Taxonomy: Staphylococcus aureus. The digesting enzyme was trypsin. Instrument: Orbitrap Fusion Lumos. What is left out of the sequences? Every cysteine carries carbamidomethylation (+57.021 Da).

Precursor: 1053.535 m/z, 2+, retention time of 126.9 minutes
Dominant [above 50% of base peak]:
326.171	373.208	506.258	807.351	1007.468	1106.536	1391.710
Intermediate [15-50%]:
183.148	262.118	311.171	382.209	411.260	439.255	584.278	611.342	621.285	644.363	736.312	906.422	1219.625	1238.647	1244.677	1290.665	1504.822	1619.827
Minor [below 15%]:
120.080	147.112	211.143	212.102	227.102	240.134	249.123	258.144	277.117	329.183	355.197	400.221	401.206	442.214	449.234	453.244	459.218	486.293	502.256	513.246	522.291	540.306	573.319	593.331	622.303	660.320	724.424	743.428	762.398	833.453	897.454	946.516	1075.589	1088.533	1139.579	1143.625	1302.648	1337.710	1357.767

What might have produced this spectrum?
EFPIDITAIVTVADN[Deamidated]GGSTGK, probability 0.99

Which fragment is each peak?
326.171 [int PID]; 1106.536 [y12]; 1391.710 [y15]; 1007.468 [y11]; 506.258 [y6]; 807.351 [y9]; 1219.625 [y13]; 621.285 [y7]; 1290.665 [y14]; 736.312 [y8]; 906.422 [y10]; 1619.827 [y17]; 611.342 [int PIDITA]; 439.255 [int PIDI]; 183.148 [int PI-28]; 584.278 [b5-18]; 540.306 [int PIDIT]; 249.123 [a2]; 277.117 [b2]; 120.080 [immonium F]; 211.143 [int PI]; 449.234 [y5]; 401.206 [int DITA]; 1088.533 [y12-18]; 147.112 [y1]

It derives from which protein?
Gluconeogenesis factor (G0X15_04450, A0A6G4J8E5), residues 24 to 44 (shared; other genes: 6).